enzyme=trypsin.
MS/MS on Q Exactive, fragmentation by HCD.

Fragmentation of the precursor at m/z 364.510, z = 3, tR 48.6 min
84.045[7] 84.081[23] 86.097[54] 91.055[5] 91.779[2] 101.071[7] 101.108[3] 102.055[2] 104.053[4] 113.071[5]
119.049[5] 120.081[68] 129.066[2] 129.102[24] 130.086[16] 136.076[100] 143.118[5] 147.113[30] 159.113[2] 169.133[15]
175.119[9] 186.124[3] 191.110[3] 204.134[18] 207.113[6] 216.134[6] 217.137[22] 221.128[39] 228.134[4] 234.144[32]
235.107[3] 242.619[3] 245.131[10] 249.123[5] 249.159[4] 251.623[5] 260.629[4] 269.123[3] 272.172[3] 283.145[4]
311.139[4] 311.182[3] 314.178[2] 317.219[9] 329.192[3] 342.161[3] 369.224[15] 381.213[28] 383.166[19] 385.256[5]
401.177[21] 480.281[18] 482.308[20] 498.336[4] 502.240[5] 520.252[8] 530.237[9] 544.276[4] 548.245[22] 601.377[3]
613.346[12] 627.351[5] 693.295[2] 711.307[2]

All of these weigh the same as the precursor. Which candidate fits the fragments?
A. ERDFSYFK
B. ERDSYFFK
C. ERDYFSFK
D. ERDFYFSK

Answer: D, ERDFYFSK. Matching b and y ions: 4 for A, 3 for B, 5 for C and 8 for D.

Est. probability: 99%
Matched peaks: 84.05 (imm E-18) | 84.08 (imm K-17) | 101.11 (imm K) | 102.06 (a1) | 120.08 (imm F) | 129.10 (y1-18) | 130.09 (y1-17) | 136.08 (imm Y) | 147.11 (y1) | 191.11 (y3^2) | 207.11 (internal FS-28) | 216.13 (y2-18) | 234.14 (y2) | 235.11 (internal FS) | 269.12 (b2-17) | 283.15 (internal FY-28) | 311.14 (internal FY) | 381.21 (y3) | 383.17 (b3-18) | 401.18 (b3) | 520.25 (a4) | 530.24 (b4-18) | 544.28 (y4) | 548.25 (b4) | 693.30 (b5-18) | 711.31 (b5)